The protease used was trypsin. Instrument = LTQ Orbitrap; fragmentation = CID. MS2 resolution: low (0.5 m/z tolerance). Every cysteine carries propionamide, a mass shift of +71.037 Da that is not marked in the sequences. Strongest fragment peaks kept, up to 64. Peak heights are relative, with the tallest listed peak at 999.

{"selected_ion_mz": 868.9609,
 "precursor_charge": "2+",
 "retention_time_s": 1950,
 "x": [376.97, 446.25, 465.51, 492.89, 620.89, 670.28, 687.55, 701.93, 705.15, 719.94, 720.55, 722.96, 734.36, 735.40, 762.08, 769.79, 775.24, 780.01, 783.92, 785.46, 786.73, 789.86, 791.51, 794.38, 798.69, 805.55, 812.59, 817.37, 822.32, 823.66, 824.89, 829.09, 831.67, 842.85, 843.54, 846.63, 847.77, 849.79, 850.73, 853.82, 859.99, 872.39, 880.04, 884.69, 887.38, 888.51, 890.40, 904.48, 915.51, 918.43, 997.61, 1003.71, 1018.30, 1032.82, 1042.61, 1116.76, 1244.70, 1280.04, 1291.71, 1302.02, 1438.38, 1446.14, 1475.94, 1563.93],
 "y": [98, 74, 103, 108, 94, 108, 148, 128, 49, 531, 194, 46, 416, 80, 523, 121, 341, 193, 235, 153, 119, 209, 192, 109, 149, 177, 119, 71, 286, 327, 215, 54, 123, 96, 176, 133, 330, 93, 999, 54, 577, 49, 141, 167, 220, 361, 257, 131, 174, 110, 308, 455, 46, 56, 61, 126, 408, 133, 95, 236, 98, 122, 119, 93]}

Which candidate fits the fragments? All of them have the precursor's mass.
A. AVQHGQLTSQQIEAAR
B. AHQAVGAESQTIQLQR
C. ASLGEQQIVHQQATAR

It's A: AVQHGQLTSQQIEAAR. Matched fragment ions of the b and y series: 13 for A, 0 for B and 3 for C.

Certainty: 0.90
Peak assignments:
* 859.99 = precursor-H2O++
* 719.94 = y13++
* 1003.71 = y9
* 734.36 = b7
* 1244.70 = y11
* 1302.02 = y12
* 783.92 = y14++
* 687.55 = y6
* 904.48 = b9-H2O
* 1116.76 = y10
* 1291.71 = b12
* 735.40 = b7 isotope
* 446.25 = y4
* 817.37 = b8-H2O
* 1032.82 = b10-H2O